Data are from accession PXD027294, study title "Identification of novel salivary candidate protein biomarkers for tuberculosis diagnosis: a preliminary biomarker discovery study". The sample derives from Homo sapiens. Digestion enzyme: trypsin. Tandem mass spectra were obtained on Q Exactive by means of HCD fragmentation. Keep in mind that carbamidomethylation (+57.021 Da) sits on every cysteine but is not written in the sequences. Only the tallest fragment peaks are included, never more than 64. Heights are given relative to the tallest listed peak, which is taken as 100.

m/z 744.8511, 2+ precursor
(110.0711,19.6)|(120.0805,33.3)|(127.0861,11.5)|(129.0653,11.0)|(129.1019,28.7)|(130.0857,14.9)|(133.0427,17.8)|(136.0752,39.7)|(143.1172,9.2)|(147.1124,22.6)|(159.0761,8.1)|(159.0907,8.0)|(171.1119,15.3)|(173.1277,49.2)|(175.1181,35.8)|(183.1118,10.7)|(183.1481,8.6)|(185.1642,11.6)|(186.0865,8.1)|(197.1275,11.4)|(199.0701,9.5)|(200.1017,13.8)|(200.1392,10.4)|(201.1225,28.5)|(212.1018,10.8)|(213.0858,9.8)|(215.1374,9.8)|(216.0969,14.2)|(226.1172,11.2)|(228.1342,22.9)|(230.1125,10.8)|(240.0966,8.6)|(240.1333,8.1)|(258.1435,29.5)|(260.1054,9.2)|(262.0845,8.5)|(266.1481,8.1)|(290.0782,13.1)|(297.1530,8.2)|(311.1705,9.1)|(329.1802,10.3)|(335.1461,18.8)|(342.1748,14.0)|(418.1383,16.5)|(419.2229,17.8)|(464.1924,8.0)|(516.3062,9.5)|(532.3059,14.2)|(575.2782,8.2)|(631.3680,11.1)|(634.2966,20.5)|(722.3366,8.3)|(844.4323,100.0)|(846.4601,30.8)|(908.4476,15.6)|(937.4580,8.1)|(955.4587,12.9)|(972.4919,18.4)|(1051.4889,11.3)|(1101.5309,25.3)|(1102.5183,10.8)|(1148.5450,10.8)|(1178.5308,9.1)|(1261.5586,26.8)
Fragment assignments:
175.1181	y(1) +R
335.1461	y(2) +C
464.1924	y(3) +E
634.2966	y(5) +GL
844.4323	y(7) +PL
972.4919	y(8) +Q
1101.5309	y(9) +E
1261.5586	y(10) +C
129.0653	b(2) +GA
228.1342	b(3) +V
955.4587	y(8)-NH3
200.1392	a(3)
418.1383	int CEQ
133.0427	C(cam) immonium
Sequences that fit: {"GAVCEQPLGLECR": "high"}
Calculated monoisotopic mass: 1487.6861 Da | Error: +1.0 ppm | Share of listed intensity explained: 32% | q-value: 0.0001 | Organism: Homo sapiens | Termini: one end was not made by the enzyme